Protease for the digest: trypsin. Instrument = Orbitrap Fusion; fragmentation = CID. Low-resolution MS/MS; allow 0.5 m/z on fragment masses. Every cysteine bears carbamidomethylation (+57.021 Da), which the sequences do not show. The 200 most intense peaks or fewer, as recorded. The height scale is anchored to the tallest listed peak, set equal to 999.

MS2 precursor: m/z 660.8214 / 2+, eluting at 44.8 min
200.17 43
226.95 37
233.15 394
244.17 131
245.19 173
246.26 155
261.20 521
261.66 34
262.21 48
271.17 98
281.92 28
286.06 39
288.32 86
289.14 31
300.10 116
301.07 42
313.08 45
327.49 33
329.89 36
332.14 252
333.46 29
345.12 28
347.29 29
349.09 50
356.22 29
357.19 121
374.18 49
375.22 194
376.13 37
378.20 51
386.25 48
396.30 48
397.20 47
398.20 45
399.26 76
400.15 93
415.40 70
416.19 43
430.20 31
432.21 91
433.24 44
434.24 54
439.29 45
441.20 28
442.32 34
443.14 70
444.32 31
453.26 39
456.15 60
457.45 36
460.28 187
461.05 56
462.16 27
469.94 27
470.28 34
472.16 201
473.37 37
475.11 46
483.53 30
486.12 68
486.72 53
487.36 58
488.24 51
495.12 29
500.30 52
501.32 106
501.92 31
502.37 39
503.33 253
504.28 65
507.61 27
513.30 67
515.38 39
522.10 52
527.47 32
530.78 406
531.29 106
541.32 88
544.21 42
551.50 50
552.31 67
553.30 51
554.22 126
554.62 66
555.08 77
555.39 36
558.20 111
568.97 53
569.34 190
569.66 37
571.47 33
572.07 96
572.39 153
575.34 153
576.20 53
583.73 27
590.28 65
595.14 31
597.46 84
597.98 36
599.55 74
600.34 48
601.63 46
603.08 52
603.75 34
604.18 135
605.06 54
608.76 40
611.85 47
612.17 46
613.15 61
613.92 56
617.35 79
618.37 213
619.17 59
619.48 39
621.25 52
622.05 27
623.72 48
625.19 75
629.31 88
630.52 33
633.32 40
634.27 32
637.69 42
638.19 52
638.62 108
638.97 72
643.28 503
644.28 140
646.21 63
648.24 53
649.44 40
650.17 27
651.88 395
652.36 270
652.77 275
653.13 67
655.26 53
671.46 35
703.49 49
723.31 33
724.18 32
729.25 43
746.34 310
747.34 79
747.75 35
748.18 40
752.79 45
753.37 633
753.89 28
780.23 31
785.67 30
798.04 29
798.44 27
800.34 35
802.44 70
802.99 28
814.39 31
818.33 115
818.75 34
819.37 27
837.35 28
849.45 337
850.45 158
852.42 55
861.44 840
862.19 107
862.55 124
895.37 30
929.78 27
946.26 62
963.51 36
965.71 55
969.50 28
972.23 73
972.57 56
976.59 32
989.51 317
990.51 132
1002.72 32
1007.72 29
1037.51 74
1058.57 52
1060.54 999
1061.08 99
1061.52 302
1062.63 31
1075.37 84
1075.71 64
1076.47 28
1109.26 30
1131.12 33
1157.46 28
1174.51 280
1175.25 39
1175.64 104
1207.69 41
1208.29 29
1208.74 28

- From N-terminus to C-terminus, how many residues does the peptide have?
  It has 11 residues.

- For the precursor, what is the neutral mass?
  Using (m/z − 1.00728) × 2, the mass is 1319.628 Da.

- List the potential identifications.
  LFAQDQDQEVK (prob. 0.99)

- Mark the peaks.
  y2 at 246.26 | y3 at 375.22 | y4 at 503.33 | y5 at 618.37 | y6 at 746.34 | y7 at 861.44 | y8 at 989.51 | y9 at 1060.54 | y9^2 at 530.78 | b2 at 261.20 | b3 at 332.14 | b4 at 460.28 | b5 at 575.34 | b7 at 818.33 | b9 at 1075.37 | b10 at 1174.51 | y3-H2O at 357.19 | b4-H2O at 442.32 | b5-NH3 at 558.20 | a2 at 233.15 | a4 at 432.21 | parent-H2O^2 at 651.88 | y3 13C at 376.13 | y4 13C at 504.28 | b5 13C at 576.20 | y6 13C at 747.34 | y8 13C at 990.51

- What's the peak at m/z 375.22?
  The peak at m/z 375.22 belongs to y3, i.e. the last 3 residues (EVK), charge 1+.

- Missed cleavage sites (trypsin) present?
  There are none.

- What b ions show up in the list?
  b2, b3, b4, b5, b7, b9 and b10.